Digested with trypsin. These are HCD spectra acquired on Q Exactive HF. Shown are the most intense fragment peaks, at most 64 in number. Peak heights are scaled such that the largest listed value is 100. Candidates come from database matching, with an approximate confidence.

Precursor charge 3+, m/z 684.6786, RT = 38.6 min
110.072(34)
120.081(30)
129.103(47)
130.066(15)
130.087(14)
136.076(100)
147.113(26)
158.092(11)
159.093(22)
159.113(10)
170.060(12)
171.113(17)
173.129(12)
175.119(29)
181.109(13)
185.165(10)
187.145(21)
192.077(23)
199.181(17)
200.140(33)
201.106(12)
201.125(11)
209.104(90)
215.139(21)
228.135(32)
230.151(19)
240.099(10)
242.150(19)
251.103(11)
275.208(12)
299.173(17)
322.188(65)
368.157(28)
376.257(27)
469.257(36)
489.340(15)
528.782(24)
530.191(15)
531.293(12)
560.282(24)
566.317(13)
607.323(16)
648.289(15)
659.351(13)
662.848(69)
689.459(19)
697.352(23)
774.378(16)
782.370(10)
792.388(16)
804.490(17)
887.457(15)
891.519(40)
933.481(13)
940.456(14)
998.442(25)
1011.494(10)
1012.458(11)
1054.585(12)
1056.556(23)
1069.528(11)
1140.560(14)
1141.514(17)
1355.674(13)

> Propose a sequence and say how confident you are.
AHIFPMADDYSDSLITKK (99%)

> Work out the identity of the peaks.
imm Y 136.076, b2 209.104, b3 322.188, y1-18 129.103, y8 891.519, b4 469.257, imm H 110.072, imm F 120.081, y3 376.257, y1 147.113, b9 998.442, b6 697.352, int(IT-28) 187.145, int(IT) 215.139, int(TK) 230.151, y6 689.459, y7 804.490, y14^2 792.388, int(PMADD) 530.191, y4 489.340, y1-17 130.087, a2 181.109, b5 566.317, y12 1355.674, y2 275.208, int(SL-28) 173.129, y9 1054.585, int(YS) 251.103, int(SL) 201.125

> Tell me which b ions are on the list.
b2, b3, b4, b5, b6 and b9.

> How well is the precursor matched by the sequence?
The calculated m/z is 684.6751, so the error is +5.2 ppm.